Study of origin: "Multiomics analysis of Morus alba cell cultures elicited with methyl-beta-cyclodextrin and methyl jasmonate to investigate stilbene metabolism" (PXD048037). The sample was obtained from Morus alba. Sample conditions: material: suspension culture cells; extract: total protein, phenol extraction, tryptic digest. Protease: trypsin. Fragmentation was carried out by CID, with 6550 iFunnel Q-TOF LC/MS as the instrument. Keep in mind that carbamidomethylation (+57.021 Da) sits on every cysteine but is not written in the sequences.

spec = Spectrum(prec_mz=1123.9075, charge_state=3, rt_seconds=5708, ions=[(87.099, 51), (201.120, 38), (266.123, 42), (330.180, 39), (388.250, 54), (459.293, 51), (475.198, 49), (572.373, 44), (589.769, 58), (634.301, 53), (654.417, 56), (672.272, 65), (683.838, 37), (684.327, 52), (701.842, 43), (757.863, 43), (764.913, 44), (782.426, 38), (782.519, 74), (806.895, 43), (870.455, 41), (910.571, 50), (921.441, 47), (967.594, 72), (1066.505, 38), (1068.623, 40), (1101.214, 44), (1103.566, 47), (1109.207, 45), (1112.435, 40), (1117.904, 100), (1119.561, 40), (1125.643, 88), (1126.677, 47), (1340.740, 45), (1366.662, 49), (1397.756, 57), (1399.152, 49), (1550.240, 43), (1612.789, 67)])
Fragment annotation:
y4: 388.250
y5: 459.293
y6: 572.373
y8: 782.519
y10: 910.571
y11: 967.594
y12: 1068.623
y13: 1125.643
y16: 1340.740
y17: 1397.756
y18(2+): 764.913
b12(2+): 634.301
b13: 1366.662
b13(2+): 683.838
b15: 1612.789
b15(2+): 806.895
b18(2+): 921.441
y2-NH3: 201.120
y21-H2O(2+): 870.455
parent-H2O(3+): 1117.904
Hits: {"ALIEEALHGSDMVFVTAGMGGGTGTGGAPIIAGIAK": "90%"}
Mods: none | Error: -3.0 ppm | Intensity explained: 54% | Bonds covered: 14 of 35 | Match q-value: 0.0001 | From protein: Cell division protein FtsZ-2-2-like protein (L484_015396, W9RNX7) | Residues: 201-236 | Neutral mass: 3368.701 Da | Residues the ladder does not order: A1-M12, F14-V15, T16-G18, G21-T23, G27-A28, P29-I30, G33-K36